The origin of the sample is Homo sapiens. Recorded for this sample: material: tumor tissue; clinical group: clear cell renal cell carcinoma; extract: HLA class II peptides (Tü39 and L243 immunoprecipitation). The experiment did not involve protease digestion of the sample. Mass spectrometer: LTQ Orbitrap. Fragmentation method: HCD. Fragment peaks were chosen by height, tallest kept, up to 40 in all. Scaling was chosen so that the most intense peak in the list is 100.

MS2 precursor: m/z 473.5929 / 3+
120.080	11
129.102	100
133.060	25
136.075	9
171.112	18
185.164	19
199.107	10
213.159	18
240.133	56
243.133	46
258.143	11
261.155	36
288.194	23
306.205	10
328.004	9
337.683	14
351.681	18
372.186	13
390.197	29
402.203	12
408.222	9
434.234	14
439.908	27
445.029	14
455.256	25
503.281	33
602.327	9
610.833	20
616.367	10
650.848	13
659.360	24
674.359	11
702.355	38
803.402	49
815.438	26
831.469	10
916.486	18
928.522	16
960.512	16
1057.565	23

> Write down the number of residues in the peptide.
It has 12 residues.

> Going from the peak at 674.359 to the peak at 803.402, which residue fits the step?
Peak-to-peak difference 129.043; matches glutamate (E), residue mass 129.043.

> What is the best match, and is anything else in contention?
#1 TPTRFAEIIEKN | 0.99

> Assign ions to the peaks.
120.080 [F immonium], 133.060 [y1+], 171.112 [a2+], 199.107 [b2+], 261.155 [y2+], 337.683 [b6++], 372.186 [y3-H2O+], 390.197 [y3+], 402.203 [b7++], 439.908 [y11+++], 503.281 [y4+], 610.833 [y10++], 616.367 [y5+], 650.848 [y11-NH3++], 659.360 [y11++], 674.359 [b6+], 702.355 [int(PTRFAE)], 803.402 [b7+], 916.486 [b8+]